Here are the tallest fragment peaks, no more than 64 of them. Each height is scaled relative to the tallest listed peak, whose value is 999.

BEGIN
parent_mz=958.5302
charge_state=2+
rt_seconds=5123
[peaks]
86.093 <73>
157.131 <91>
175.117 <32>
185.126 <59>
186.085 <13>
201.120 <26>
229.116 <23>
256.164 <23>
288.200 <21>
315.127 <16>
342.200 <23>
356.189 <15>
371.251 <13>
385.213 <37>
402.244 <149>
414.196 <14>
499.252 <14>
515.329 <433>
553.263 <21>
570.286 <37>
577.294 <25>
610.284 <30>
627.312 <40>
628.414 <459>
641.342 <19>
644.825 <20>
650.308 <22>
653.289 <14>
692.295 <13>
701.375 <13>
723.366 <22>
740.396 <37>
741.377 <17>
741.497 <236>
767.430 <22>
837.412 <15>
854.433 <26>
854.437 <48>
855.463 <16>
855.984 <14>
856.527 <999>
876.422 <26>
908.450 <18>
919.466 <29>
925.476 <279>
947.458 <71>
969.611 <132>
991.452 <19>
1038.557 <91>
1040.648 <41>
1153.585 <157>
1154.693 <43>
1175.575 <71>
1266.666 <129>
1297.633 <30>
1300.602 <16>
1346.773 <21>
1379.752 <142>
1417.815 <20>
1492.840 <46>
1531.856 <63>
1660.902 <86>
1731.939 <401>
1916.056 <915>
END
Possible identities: none found
Measured neutral mass: 1915.046 Da

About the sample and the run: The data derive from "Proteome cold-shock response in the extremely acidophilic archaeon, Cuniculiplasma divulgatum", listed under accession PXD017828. Sample: Cuniculiplasma divulgatum. Sample details: strain: S5 (JCM 30642T); material: cells; medium: modified DSMZ medium 88. The peptides result from digestion with trypsin.